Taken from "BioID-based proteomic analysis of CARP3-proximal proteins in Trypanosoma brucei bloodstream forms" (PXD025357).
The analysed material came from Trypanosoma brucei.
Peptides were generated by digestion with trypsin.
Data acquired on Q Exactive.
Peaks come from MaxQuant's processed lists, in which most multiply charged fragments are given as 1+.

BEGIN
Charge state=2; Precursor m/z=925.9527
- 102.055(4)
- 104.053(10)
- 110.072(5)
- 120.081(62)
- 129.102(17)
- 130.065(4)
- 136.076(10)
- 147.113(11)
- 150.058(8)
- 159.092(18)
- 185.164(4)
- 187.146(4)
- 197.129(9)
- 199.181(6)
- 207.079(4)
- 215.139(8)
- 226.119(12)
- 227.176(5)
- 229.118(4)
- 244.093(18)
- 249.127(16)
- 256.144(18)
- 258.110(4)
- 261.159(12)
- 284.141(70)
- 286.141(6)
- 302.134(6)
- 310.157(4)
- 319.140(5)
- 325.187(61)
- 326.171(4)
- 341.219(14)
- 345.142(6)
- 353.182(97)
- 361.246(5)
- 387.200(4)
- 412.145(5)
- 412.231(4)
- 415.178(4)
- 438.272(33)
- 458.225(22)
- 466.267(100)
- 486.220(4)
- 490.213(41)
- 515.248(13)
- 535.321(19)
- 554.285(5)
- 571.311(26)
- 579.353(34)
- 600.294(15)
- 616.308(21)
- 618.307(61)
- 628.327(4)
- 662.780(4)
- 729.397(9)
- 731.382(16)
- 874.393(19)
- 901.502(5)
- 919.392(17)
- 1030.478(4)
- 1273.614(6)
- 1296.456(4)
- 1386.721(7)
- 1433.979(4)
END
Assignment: ITENLGMDPSLGNFLVM
ID confidence: 90%
Modifications: none; Mass error: -2.5 ppm; Matched intensity: 19%; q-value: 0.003; Peptide ends: one end was not made by the enzyme; Stretches of unproven order: I1-T2, E3-N4, M7-D8, P9-L15
Labelled peaks: 102.055: immonium E, 104.053: immonium M, 120.081: immonium F, 150.058: y(1), 187.146: a(2), 197.129: b(2)-H2O, 215.139: b(2), 249.127: y(2), 326.171: b(3)-H2O, 458.225: b(4), 554.285: b(5)-NH3, 571.311: b(5), 628.327: b(6), 874.393: b(8)